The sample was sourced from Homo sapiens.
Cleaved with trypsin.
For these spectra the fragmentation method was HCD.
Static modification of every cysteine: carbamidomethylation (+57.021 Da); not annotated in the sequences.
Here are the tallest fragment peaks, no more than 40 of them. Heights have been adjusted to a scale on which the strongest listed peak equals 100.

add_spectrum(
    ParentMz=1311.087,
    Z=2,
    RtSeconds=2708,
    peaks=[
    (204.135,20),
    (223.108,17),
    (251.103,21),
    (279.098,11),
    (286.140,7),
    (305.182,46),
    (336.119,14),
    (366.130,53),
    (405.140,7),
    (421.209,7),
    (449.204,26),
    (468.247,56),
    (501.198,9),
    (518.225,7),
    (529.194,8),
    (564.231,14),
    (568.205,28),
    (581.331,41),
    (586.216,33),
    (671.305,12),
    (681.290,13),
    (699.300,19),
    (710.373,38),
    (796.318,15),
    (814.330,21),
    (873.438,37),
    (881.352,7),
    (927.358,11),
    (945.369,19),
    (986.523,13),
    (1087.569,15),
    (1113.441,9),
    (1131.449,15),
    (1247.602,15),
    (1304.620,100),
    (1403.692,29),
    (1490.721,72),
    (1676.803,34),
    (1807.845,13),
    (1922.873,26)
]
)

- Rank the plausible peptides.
  SYDYGIDMWSVGCTLYELYTGK
Confidence: near certain
Also possible: none in contention

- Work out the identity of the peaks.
  204.135 y2 | 305.182 y3 | 468.247 y4 | 581.331 y5 | 710.373 y6 | 873.438 y7 | 986.523 y8 | 1087.569 y9 | 1247.602 y10 | 1304.620 y11 | 1403.692 y12 | 1490.721 y13 | 1676.803 y14 | 1807.845 y15 | 1922.873 y16 | 251.103 b2 | 366.130 b3 | 529.194 b4 | 586.216 b5 | 699.300 b6 | 814.330 b7 | 945.369 b8 | 1131.449 b9 | 568.205 b5-H2O | 681.290 b6-H2O | 796.318 b7-H2O | 927.358 b8-H2O | 1113.441 b9-H2O | 223.108 a2 | 501.198 a4 | 671.305 a6 | 279.098 YD internal | 286.140 GID internal | 336.119 DYG internal | 449.204 DYGI internal

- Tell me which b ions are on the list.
  b2, b3, b4, b5, b6, b7, b8 and b9.